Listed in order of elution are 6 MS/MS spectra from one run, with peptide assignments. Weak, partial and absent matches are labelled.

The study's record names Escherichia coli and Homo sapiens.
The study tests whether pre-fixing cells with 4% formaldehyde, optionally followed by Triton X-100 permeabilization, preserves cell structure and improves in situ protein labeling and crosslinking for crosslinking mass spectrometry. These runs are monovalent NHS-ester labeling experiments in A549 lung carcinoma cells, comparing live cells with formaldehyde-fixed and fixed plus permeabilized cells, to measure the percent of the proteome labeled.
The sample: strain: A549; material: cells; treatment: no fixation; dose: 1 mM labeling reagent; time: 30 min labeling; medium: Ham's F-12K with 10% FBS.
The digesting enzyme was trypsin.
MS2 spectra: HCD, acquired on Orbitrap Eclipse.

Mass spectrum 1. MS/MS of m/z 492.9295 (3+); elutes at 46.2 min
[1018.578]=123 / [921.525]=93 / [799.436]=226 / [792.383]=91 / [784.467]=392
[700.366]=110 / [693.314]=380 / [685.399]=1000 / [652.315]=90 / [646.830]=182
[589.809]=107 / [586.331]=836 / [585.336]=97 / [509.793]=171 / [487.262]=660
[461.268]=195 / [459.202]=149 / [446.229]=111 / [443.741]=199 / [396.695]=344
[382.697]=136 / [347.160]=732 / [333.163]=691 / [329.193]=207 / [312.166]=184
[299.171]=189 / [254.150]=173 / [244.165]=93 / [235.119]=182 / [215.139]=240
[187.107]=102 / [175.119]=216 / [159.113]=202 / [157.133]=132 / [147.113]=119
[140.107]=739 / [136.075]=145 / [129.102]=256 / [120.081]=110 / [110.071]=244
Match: [Propionyl]-KNC[Carbamidomethyl]PHVVVGTPGR (0.55); alternatively K[Propionyl]NC[Carbamidomethyl]PHVVVGTPGR (0.30)
The doubt is over which residue is modified.
Observed mass: 1475.767 Da
Annotation (best match): immonium H (110.071); a1 (157.133); y1 (175.119); int(PH) (235.119); b2 (299.171); y3-NH3 (312.166); y3 (329.193); b5++ (347.160); b6++ (396.695); b7++ (446.229); b3 (459.202); y9++ (461.268); y5 (487.262); y10++ (509.793); y6 (586.331); y11++ (589.809); y12++ (646.830); y7 (685.399); b5 (693.314); y8 (784.467); b6 (792.383); y9 (921.525); y10 (1018.578)

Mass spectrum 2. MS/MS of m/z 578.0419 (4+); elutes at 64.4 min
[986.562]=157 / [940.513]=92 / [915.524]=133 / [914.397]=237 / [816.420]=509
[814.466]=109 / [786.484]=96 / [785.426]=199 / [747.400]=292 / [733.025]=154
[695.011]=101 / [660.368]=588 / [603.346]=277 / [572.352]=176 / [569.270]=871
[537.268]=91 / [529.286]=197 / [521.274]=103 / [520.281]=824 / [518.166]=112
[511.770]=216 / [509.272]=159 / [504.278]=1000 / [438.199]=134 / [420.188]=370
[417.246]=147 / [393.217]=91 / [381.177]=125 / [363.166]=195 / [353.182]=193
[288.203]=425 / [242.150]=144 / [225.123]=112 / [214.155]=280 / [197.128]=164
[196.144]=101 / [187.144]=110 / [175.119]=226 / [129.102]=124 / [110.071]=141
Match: LNFSHGTHEYHAETIK[Propionyl]NVR (0.35); alternatively none of these (0.65)
Observed mass: 2308.138 Da
Annotation: immonium H (110.071); y1 (175.119); y4 (572.352); y6 (786.484); y7 (915.524); y8 (986.562)

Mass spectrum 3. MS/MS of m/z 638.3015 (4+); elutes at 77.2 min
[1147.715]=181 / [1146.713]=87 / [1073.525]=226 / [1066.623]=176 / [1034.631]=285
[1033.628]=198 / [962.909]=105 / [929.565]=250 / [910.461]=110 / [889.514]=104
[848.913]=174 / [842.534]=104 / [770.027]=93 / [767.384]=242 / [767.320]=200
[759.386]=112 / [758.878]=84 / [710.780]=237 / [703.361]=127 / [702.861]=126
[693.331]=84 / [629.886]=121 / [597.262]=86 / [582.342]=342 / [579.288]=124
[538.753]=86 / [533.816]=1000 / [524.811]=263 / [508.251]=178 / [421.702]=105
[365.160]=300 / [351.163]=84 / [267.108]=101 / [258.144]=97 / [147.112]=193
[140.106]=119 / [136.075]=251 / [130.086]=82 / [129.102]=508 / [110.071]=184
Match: HELQANC[Carbamidomethyl]YEEVK[Propionyl]DRC[Carbamidomethyl]TLAEK isolated at M+1 (0.40); alternatively none of these (0.60)
Observed mass: 2549.177 Da (M+1 peak)
Annotation: immonium H (110.071); y1-H2O (129.102); y1-NH3 (130.086); immonium Y (136.075); y1 (147.112); y2-H2O (258.144); b2 (267.108); b4 (508.251); b5 (579.288); b6 (693.331); y11++ (702.861); y11++ iso1 (703.361); y12++ (767.384); y13++ (848.913)

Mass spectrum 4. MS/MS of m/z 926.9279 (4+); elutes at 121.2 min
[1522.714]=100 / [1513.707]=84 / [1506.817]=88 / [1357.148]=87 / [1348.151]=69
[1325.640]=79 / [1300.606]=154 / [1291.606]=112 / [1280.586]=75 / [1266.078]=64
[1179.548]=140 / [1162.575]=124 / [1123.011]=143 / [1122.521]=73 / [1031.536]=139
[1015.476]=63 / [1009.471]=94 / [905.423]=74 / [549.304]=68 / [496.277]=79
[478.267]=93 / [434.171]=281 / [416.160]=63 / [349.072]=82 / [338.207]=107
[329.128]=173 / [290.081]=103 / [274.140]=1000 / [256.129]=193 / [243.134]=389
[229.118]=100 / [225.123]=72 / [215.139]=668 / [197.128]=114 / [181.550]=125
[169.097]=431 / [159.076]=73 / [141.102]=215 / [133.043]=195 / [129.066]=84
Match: EILGTAQSVGC[Carbamidomethyl]NVDGRHPHDIIDDIN[Deamidated]SGAVEC[Carbamidomethyl]PAS (0.40); alternatively EILGTAQSVGC[Carbamidomethyl]N[Deamidated]VDGRHPHDIIDDINSGAVEC[Carbamidomethyl]PAS (0.10); alternatively none of these (0.50)
The doubt is over which residue is modified.
Observed mass: 3703.682 Da
Annotation (best match): int(GA) (129.066); immonium C(cam) (133.043); int(PA-CO) (141.102); y2-H2O (159.076); int(PA) (169.097); a2 (215.139); b2-H2O (225.123); int(DI) (229.118); b2 (243.134); y3-H2O (256.129); y3 (274.140); int(EC[Carbamidomethyl]) (290.081); int(C[Carbamidomethyl]PA) (329.128); b3-H2O (338.207); y4-H2O (416.160); y4 (434.171); b5-H2O (496.277); b24-H2O++ (1291.606); b24++ (1300.606); b25-H2O++ (1348.151); b25++ (1357.148); b29-NH3++ (1513.707)

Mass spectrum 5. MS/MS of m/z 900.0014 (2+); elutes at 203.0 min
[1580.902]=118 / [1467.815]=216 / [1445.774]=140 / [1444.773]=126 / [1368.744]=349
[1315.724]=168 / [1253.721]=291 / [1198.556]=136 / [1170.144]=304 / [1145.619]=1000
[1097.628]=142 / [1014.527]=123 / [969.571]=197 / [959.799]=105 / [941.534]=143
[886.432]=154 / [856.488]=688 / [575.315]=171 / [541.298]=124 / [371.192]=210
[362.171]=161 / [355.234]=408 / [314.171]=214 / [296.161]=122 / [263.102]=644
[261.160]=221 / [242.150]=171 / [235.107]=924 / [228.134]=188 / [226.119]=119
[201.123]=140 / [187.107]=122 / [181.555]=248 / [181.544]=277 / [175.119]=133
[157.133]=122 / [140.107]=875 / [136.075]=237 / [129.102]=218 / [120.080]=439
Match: GLK[Propionyl]EGIPALDNFLDKL (0.40); alternatively none of these (0.60)
Observed mass: 1797.988 Da
Annotation: immonium F (120.080); b3 (355.234); int(K[Propionyl]EG) (371.192); b5 (541.298); y10 (1145.619); y12 (1315.724); y13 (1444.773); y13 iso1 (1445.774)

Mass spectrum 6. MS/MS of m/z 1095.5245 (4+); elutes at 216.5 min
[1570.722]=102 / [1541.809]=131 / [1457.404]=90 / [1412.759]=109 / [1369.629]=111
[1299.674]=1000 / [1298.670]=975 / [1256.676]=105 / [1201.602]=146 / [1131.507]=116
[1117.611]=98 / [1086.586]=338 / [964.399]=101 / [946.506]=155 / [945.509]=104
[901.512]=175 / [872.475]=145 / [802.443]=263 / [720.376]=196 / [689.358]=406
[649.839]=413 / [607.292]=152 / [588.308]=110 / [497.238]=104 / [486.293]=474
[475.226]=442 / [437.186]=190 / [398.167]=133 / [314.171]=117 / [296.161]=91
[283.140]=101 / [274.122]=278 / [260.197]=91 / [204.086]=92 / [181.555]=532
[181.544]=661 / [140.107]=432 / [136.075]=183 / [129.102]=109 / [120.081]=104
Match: LC[Carbamidomethyl]YVALDFEQEMATAASSSSLEK[Propionyl]SYELPDGQVITIGNER isolated at M+1 (0.40); alternatively none of these (0.60)
Observed mass: 4378.069 Da (M+1 peak)
Annotation: immonium F (120.081); immonium Y (136.075); b2 (274.122); int(EK[Propionyl]-H2O) (296.161); int(EK[Propionyl]) (314.171); int(PDGQ) (398.167); b3 (437.186); y4 (475.226); int(PDGQV) (497.238); y5 (588.308); b5 (607.292); y12++ (649.839); y6 (689.358); b6 (720.376); y7 (802.443); y8 (901.512); y10 (1086.586); y12 (1298.670); y12 iso1 (1299.674)